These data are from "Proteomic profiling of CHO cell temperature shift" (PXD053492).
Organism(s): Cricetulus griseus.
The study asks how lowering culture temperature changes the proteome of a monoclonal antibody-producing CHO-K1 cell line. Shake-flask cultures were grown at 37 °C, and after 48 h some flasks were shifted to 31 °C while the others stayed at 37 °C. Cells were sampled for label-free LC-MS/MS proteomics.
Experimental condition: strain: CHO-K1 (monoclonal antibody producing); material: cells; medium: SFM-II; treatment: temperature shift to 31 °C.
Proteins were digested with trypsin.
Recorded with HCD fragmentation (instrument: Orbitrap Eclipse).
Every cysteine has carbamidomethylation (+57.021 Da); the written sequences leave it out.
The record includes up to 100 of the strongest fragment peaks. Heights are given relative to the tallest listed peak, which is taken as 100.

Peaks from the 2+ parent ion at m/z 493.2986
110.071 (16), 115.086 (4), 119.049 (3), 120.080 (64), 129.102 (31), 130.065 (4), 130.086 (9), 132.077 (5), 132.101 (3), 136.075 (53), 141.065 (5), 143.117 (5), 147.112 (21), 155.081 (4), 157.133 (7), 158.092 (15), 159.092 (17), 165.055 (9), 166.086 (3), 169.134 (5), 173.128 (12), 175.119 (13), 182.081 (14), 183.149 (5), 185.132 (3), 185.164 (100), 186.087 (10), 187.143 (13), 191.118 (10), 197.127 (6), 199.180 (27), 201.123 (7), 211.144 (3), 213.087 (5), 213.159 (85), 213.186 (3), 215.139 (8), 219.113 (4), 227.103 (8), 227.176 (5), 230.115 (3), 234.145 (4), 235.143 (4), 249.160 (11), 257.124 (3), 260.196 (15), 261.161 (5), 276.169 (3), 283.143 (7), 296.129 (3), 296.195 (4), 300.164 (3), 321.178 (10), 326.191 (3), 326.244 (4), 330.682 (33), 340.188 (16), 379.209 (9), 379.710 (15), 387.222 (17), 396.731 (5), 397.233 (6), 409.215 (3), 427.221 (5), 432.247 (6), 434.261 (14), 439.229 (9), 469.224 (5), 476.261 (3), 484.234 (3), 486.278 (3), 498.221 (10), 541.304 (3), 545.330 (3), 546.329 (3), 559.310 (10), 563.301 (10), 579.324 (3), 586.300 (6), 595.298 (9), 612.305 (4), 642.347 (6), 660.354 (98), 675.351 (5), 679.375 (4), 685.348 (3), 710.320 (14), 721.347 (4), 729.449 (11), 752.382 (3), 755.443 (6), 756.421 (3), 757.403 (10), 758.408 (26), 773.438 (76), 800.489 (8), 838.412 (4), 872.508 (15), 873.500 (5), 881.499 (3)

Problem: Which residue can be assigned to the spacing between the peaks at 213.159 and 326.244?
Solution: The gap equals 113.085 and corresponds to leucine or isoleucine (L/I), which has a residue mass of 113.084.

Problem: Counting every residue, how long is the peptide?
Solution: Number of residues: 9.

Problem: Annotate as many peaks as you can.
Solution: 129.102 y1-18; 130.086 y1-17; 147.112 y1; 173.128 int(LS-28); 183.149 int(LP-28); 185.164 a2; 201.123 int(LS); 211.144 int(LP); 213.159 b2; 227.103 int(PE); 234.145 y2; 321.178 y3; 326.244 b3; 330.682 y6^2; 340.188 int(LPE); 387.222 y7^2; 427.221 int(PELS); 434.261 y4; 563.301 y5; 642.347 y6-18; 660.354 y6; 756.421 y7-17; 773.438 y7; 872.508 y8

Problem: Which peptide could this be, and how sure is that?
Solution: LVLPELSSK, probability 99%

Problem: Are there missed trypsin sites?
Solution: No missed sites.

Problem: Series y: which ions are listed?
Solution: y1, y2, y3, y4, y5, y6, y7 and y8.